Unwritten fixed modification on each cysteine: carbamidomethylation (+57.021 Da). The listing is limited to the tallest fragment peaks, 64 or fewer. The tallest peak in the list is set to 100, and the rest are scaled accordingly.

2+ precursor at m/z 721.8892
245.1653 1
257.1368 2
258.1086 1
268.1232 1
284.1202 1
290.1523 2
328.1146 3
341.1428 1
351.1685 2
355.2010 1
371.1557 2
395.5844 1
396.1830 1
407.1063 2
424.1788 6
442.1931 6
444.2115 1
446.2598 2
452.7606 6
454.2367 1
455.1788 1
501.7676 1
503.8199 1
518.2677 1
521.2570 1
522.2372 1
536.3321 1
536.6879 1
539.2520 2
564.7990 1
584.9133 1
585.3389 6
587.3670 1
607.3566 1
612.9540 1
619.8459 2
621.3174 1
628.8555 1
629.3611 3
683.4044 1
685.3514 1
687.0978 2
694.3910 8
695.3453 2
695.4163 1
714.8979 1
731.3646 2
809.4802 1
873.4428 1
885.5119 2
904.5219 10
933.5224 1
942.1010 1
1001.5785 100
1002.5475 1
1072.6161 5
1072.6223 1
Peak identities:
y5: 607.3566
y6 +S: 694.3910
y8 +PL: 904.5219
y8 2+: 452.7606
y9 +P: 1001.5785
y10 +A: 1072.6161
y11 2+ +P: 585.3389
y12 2+ +S: 628.8555
b4: 371.1557
b5 +A: 442.1931
b6 +P: 539.2520
y12-H2O 2+: 619.8459
b5-H2O: 424.1788
b8-H2O: 731.3646
Leading candidate: ADSPAPPLSALTFR
Confidence: secure, 99%
Could also be: -
Modified residues: none; Formula: C65H103N17O20; Calculated monoisotopic mass: 1441.7565 Da; Explained intensity: 72%; Bond coverage: 7 of 13; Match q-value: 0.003; Neutral mass: 1441.764 Da; Stretches of unproven order: A1-D2, P7-L8, A10-R14

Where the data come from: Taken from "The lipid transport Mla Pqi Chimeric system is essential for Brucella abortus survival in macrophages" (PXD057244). The specimen is from Brucella abortus. Sample conditions: material: cell lysate; extract: Strep-tag affinity pull-down of MpcA (MagStrep XT beads). The proteins had been digested by trypsin. The instrument was timsTOF Pro.